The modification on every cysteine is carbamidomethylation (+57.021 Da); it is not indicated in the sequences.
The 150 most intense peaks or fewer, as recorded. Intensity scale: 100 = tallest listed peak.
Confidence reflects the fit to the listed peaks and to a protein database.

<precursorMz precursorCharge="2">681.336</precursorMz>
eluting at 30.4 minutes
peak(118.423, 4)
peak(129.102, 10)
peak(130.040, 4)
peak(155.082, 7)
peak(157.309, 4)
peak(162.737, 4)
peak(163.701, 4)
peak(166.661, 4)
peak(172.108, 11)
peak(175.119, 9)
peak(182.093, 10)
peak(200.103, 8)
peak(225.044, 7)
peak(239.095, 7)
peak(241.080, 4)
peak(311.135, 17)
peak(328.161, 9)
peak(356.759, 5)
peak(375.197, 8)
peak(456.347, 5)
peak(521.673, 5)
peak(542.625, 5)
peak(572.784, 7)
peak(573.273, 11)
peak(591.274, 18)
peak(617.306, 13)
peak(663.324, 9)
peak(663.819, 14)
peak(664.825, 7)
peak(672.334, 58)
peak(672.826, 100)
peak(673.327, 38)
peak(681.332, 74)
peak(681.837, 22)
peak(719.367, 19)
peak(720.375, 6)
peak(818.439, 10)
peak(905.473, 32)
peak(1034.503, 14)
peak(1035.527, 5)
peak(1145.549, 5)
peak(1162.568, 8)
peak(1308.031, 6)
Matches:
- QAQESVKSEAER (confidence 0.99)
Bonds covered: 9 of 11 | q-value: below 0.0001 | Species: Staphylococcus aureus | Neutral mass: 1360.657 Da
Annotation:
ion	m/z
y1	175.119
y3	375.197
y5	591.274
y6	719.367
y7	818.439
y8	905.473
y9	1034.503
y10	1162.568
y11(2+)	617.306
b2	200.103
b3	328.161
y10-NH3	1145.549
y10-H2O(2+)	572.784
b2-H2O	182.093
b3-NH3	311.135
a2	172.108
parent-H2O(2+)	672.334
parent-NH3(2+)	672.826
parent(2+)	681.332
parent-NH3(2+) M+1	673.327
parent(2+) M+1	681.837
y6 M+1	720.375

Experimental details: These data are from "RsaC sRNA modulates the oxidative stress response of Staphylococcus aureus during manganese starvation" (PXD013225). Sample organism: Staphylococcus aureus. The sample: material: cytoplasmic proteins; method: label-free nanoLC-MS/MS. Proteins were digested with trypsin.